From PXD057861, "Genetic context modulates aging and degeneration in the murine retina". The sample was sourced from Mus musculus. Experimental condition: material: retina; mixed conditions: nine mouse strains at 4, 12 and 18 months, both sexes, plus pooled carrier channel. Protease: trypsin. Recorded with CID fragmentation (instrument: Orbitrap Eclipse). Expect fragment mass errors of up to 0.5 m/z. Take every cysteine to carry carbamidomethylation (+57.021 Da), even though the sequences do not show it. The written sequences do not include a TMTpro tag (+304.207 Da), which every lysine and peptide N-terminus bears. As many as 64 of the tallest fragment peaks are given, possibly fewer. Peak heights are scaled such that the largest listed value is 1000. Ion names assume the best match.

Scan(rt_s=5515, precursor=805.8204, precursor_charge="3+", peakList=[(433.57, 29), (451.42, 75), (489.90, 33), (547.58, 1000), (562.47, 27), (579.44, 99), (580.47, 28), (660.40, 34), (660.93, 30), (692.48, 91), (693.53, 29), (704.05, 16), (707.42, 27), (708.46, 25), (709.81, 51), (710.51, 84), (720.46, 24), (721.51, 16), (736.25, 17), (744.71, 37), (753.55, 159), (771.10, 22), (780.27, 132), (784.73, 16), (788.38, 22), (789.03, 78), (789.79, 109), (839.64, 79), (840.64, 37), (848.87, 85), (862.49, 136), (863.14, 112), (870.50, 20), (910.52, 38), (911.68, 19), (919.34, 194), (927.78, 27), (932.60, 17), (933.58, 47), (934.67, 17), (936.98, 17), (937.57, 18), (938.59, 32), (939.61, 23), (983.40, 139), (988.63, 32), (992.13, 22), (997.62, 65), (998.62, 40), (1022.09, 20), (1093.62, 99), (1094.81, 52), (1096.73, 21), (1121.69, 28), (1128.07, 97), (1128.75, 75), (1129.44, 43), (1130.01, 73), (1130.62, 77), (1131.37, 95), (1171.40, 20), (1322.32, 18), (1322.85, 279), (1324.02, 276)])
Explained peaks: 451.42 is y1, 579.44 is y2, 692.48 is y3, 839.64 is y4, 997.62 is y6, 1096.73 is y7, 1322.85 is y9, 992.13 is y12(2+), 489.90 is b3(2+), 1093.62 is b4, 547.58 is b4(2+), 660.40 is b6(2+), 753.55 is b8(2+), 789.03 is b9(2+), 862.49 is b10(2+), 919.34 is b11(2+), 562.47 is y2-NH3, 780.27 is b9-H2O(2+), 983.40 is b12(2+) or y12-H2O(2+), 580.47 is y2 iso1, 693.53 is y3 iso1, 840.64 is y4 iso1, 998.62 is y6 iso1, 1094.81 is b4 iso1, 1324.02 is y9 iso1
Putative peptide: QKIDPEVSAFLQK 99%
PTMs: only the fixed ones
Elemental formula: C92[13C]21H186N20[15N]6O30
Calculated monoisotopic mass: 2414.4355 Da
Error: +1.6 ppm
Explained intensity: 67%
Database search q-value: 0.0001
Protein match: Phosphomannomutase 1 (Pmm1, O35621)
Taxon: Mus musculus
Residues the ladder does not order: K2-I3, P5-E6